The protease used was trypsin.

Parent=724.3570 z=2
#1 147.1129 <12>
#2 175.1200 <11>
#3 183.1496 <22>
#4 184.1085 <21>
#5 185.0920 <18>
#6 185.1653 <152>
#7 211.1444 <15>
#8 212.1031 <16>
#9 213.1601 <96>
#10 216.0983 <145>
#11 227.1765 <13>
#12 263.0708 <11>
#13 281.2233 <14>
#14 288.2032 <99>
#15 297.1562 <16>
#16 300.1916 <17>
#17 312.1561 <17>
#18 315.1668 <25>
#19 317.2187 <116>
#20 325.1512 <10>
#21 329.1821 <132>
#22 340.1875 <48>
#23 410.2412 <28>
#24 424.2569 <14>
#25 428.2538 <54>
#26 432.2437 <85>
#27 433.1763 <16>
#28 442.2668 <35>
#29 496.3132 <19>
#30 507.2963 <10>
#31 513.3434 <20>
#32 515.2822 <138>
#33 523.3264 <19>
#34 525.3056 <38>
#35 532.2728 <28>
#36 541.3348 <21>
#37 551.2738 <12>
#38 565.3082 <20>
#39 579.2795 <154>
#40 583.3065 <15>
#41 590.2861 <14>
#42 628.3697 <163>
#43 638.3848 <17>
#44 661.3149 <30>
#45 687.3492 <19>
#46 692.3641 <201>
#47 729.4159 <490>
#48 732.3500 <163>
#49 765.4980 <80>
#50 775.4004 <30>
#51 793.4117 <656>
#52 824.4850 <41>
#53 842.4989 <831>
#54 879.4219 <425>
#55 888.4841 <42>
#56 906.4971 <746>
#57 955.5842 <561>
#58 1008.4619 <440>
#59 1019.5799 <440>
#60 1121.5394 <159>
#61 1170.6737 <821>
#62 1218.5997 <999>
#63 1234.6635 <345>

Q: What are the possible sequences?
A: QTPLEFAEEDLR
Certainty: 0.99

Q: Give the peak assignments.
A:
ion	m/z
y10	1218.5997
y8	1008.4619
y7	879.4219
y6	732.3500
y9	1121.5394
y2	288.2032
internal-PLE	340.1875
y5	661.3149
y4	532.2728
b2-H2O	212.1031
y1	175.1200

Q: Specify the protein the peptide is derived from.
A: DnaJ domain-containing protein (BN1205_023720, B6KJQ3, Toxoplasma gondii), residues 502 to 513.